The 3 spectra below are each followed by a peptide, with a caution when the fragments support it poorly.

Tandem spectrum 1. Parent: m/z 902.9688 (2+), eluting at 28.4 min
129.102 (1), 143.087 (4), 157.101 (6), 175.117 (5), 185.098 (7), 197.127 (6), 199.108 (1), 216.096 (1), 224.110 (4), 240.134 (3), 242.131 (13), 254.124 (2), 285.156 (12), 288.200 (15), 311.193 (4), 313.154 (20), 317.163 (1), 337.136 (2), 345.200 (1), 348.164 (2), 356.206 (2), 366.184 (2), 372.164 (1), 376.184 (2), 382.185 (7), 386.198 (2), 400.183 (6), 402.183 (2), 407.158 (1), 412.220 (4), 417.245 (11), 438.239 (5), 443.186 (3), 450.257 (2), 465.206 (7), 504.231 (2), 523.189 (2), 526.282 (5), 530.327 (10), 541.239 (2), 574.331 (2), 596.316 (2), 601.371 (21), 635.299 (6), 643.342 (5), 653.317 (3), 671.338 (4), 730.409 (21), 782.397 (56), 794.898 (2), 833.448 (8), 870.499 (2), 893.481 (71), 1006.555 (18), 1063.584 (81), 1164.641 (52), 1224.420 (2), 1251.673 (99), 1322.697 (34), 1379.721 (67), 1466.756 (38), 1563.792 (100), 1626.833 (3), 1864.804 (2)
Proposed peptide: AAVPSGASTGIYEAIELR (0.75) / AAVPSGASTGIYEALELR (0.25)
Mass alone cannot separate the I and L versions.
Fragment assignments, taking the likeliest candidate: 175.117 = y1, 197.127 = int. VP, 216.096 = int. SGA, 288.200 = y2, 400.183 = int. PSGAS, 417.245 = y3, 530.327 = y4, 601.371 = y5, 730.409 = y6, 782.397 = y15++, 893.481 = y7, 1006.555 = y8, 1063.584 = y9, 1164.641 = y10, 1251.673 = y11, 1322.697 = y12, 1379.721 = y13, 1466.756 = y14, 1563.792 = y15

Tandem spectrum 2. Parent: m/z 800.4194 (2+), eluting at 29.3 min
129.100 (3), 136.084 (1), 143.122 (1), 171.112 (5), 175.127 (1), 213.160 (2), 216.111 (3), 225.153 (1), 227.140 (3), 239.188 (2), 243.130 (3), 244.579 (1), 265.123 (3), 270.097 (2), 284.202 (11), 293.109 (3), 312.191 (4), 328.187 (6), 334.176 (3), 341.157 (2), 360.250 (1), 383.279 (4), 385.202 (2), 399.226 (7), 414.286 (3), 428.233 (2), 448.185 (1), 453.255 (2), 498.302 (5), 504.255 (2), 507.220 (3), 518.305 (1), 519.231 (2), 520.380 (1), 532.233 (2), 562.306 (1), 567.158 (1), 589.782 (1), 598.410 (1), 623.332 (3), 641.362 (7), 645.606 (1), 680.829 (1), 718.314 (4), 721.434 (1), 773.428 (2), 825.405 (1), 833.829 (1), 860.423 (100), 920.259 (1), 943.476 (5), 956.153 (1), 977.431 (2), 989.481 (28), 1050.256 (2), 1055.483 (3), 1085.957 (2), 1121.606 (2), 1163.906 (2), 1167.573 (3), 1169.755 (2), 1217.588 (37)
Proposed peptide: AVLVDLEPGTMDAIR (0.85)
Fragment assignments: 171.112 = b2, 213.160 = int. VL, 284.202 = b3, 328.187 = int. LVD, 498.302 = b5, 860.423 = y8, 989.481 = y9, 1217.588 = y11

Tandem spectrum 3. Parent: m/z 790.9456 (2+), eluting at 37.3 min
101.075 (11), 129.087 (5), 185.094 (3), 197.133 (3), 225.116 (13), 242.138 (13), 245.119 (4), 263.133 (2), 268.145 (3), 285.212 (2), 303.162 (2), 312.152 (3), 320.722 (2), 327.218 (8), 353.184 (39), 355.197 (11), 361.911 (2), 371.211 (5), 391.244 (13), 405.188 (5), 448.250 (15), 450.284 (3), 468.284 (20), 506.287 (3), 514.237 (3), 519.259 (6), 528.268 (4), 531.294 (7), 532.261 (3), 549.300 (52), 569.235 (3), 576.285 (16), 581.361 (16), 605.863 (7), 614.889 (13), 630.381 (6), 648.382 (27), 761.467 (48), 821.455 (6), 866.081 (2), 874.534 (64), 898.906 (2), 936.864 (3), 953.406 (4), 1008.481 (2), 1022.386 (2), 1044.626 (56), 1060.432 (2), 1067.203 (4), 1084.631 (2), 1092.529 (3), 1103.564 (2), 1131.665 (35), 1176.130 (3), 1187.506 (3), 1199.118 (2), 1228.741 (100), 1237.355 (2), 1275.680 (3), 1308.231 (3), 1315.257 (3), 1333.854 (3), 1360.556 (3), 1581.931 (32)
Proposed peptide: [Gln->pyro-Glu]-QLQPSGLLLVTGPFK (0.95)
Fragment assignments: 353.184 = b3, 355.197 = int. PSGL, 448.250 = y4, 519.259 = b5-H2O, 531.294 = y5-H2O, 549.300 = y5, 576.285 = b6-H2O, 581.361 = int. PSGLLL, 605.863 = y12-H2O++, 648.382 = y6, 761.467 = y7, 874.534 = y8, 1044.626 = y10, 1131.665 = y11, 1228.741 = y12

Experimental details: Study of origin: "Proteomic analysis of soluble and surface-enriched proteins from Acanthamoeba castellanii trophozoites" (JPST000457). Trophozoite soluble and surface-enriched protein fractions separated by SDS-PAGE; excised bands in-gel digested; peptides analysed by nanoESI LC-MS/MS. The sample was digested using trypsin.